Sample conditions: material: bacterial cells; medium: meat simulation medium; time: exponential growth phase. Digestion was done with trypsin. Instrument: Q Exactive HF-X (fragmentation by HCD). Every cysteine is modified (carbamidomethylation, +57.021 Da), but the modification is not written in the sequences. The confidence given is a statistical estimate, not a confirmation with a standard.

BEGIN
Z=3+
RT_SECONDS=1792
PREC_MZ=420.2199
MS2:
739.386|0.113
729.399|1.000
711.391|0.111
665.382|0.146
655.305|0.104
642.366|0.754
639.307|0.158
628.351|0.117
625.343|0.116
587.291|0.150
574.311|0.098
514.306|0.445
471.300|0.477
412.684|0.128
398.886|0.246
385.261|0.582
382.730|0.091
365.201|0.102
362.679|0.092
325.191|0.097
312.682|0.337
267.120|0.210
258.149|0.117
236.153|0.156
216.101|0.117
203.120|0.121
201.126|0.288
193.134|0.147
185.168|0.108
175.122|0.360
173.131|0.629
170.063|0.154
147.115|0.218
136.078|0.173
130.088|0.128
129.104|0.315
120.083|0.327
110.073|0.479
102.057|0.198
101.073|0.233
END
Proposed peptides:
* M[Oxidation]FEAVGHPVQK (90%)
Modifications: oxidation on M1; Monoisotopic mass: 1257.6176 Da; Error: +16.1 ppm; Matched intensity: 37%; Cleavages seen: 4 of 10; Residues the ladder does not order: M1-A4, G6-H7, P8-Q10
Identified fragments: 147.115 y1, 471.300 y4, 236.153 y4^2, 665.382 y6, 382.730 y7^2, 129.104 y1-H2O, 130.088 y1-NH3, 258.149 y2-NH3, 587.291 b6-CH4SO, 267.120 a2, 398.886 precursor-CH4SO^3, 325.191 int. PVQ, 365.201 int. AVGH, 101.073 Imm-Q, 102.057 Imm-E, 110.073 Imm-H, 120.083 Imm-F